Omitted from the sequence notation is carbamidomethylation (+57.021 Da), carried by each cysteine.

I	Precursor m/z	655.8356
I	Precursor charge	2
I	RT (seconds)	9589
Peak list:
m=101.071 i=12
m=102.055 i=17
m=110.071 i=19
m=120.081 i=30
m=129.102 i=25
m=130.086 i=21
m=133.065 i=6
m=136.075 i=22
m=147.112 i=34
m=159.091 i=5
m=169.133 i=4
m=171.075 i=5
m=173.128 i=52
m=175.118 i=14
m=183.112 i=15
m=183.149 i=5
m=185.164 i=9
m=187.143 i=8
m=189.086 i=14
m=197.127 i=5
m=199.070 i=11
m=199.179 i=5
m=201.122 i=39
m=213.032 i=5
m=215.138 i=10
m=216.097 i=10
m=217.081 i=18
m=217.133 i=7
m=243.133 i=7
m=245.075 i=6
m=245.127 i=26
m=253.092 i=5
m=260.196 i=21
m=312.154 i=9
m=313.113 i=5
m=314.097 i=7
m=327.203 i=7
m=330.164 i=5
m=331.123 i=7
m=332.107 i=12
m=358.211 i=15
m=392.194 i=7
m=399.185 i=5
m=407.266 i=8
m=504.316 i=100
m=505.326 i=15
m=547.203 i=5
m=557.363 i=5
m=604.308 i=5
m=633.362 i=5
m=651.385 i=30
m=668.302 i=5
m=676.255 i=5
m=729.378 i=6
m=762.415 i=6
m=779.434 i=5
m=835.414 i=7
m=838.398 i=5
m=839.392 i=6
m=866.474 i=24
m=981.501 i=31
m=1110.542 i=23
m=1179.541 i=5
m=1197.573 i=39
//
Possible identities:
  ISEDSQFPFIK (confidence 99%)
Formula: C61H91N13O19; Mass error: +0.9 ppm; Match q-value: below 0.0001; Neutral mass: 1309.657 Da
What each peak is:
m/z 101.07: imm Q
m/z 102.06: imm E
m/z 120.08: imm F
m/z 129.10: y1-H2O
m/z 130.09: y1-NH3
m/z 147.11: y1
m/z 173.13: a2
m/z 183.11: b2-H2O
m/z 189.09: SE-CO internal
m/z 199.07: SE-H2O internal
m/z 201.12: b2
m/z 216.10: SQ internal
m/z 217.08: SE internal
m/z 217.13: FP-CO internal
m/z 245.08: ED internal
m/z 245.13: FP internal
m/z 260.20: y2
m/z 312.15: b3-H2O
m/z 313.11: DSQ-H2O internal
m/z 314.10: SED-H2O internal
m/z 330.16: b3
m/z 331.12: DSQ internal
m/z 332.11: SED internal
m/z 358.21: PFI internal
m/z 392.19: FPF internal
m/z 407.27: y3
m/z 504.32: y4
m/z 651.39: y5
m/z 762.42: y6-NH3
m/z 866.47: y7
m/z 981.50: y8
m/z 1110.54: y9
m/z 1197.57: y10

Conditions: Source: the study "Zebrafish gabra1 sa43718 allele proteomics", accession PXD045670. This sample is of Danio rerio origin. Proteomics of whole brain homogenates from zebrafish larvae carrying the gabra1 sa43718 nonsense allele compared with wildtype siblings. Pools of nine brains per genotype with two biological replicates were analysed to find proteins with abnormal expression after loss of gabra1 function. Experimental condition: material: whole brain homogenate. Digestion: trypsin. The peptides were measured on Q Exactive.